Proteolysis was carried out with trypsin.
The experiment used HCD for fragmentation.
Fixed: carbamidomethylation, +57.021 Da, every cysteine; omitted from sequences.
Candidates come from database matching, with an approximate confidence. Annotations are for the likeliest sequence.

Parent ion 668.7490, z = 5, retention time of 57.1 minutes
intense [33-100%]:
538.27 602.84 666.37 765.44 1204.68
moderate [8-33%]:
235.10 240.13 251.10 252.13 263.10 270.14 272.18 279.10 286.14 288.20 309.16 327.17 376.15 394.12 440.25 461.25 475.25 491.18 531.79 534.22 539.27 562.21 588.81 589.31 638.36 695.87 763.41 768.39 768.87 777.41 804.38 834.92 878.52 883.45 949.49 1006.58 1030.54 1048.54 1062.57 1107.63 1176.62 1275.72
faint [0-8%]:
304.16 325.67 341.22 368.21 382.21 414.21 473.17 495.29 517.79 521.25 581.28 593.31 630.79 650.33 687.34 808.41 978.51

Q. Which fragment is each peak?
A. internal DY-CO at 251.10; internal PTA-H2O at 252.13; internal PTA at 270.14; internal DY at 279.10; b3 at 286.14; y2 at 304.16; internal PTQ-H2O at 309.16; internal PTQ at 327.17; internal LNI at 341.22; internal PDY at 376.15; internal DYD at 394.12; internal WLN at 414.21; internal PTQL at 440.25; internal PDYD at 491.18; y8-NH3 2+ at 495.29; y4-NH3 at 521.25; y4 at 538.27; internal PDYDA at 562.21; y15 3+ at 589.31; internal PTAVSH at 593.31; y10 2+ at 602.84; y11 2+ at 638.36; y5 at 666.37; y12 2+ at 695.87; y6 at 765.44; y13 2+ at 777.41; y14 2+ at 834.92; y7 at 878.52; y15 2+ at 883.45; y8 at 1006.58; b11-H2O at 1030.54; b11 at 1048.54; y9 at 1107.63; y10 at 1204.68; y11 at 1275.72

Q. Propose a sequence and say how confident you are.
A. EGVPTAVSHGLWLNIPDYDAPTQLVKPHER, 0.99